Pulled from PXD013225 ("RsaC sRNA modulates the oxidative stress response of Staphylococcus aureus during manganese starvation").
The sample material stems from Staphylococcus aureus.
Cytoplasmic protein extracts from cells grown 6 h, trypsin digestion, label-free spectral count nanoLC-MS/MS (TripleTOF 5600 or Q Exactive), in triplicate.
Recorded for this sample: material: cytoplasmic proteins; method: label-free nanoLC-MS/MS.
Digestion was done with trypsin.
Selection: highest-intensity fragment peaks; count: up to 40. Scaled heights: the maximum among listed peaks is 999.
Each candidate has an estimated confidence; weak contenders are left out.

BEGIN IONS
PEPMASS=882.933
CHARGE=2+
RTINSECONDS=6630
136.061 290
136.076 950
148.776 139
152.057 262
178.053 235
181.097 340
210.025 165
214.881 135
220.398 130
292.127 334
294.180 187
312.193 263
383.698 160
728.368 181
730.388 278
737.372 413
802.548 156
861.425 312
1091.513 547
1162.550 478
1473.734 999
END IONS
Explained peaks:
y6+: 730.39
y7+ +M: 861.43
y9+ +TE: 1091.51
y10+ +A: 1162.55
y13+ +PTL: 1473.73
y13++: 737.37
b2+ +YQ: 292.13
y13-H2O++: 728.37
int PTL-H2O: 294.18
int PTL: 312.19
imm(Y): 136.08
Match: YQPTLATEMGQLQER
Assignment confidence: 0.90
Other possibilities: none
Mods: none | Formula: C75H121N21O26S | Calculated monoisotopic mass: 1763.8512 Da | Bond coverage: 5 of 14 | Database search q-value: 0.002 | Taxon: Staphylococcus aureus | Peptide ends: one end was not made by the enzyme | Order not shown by the fragments: Y1-Q2, P3-L5, T7-E8, G10-R15